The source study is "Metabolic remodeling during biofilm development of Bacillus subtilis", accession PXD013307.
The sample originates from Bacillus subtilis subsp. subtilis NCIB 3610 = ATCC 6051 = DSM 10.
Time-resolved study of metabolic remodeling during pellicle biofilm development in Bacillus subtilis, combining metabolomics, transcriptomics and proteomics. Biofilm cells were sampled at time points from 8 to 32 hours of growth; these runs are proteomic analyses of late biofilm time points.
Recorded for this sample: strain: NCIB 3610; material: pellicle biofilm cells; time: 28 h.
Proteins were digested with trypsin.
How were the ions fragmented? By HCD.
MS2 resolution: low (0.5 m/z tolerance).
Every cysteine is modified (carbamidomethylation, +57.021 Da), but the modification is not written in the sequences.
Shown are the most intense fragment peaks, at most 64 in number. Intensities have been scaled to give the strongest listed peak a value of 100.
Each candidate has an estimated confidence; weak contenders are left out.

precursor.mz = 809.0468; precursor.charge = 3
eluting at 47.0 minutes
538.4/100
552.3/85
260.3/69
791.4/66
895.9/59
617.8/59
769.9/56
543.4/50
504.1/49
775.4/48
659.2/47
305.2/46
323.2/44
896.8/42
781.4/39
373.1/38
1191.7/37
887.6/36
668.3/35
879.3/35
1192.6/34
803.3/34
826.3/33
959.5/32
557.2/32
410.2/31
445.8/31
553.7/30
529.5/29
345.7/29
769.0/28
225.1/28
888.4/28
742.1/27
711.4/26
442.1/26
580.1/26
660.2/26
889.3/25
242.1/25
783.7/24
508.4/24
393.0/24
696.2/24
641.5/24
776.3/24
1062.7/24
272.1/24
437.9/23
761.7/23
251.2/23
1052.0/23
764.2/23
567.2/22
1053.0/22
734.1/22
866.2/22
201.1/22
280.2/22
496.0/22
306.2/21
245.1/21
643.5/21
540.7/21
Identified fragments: 260.3 = y2 +LK | 373.1 = y3 +L | 504.1 = y4 +M | 775.4 = y7 +GTL | 959.5 = y9 +AL | 1191.7 = y11 +TM | 1052.0 = y19^2 | 323.2 = b3 +ANH | 410.2 = b4 +S | 764.2 = b7 +CGH | 879.3 = b8 +D | 552.3 = b10^2 +SH | 617.8 = b11^2 +M | 668.3 = b12^2 +T | 734.1 = b13^2 +M | 826.3 = b15^2 +AL | 641.5 = b18^3 +GTL | 242.1 = y2-H2O | 803.3 = parent-H2O^3 | 776.3 = y7 M+1 | 1192.6 = y11 M+1
Proposed peptides:
* ANHSCGHDSHMTMALGTLMLLK	0.99
Modified residues: only the fixed ones
Molecular formula: C100H165N31O31S4
Theoretical neutral mass: 2424.1171 Da
Mass error: +0.6 ppm
Explained intensity: 37%
Species: Bacillus subtilis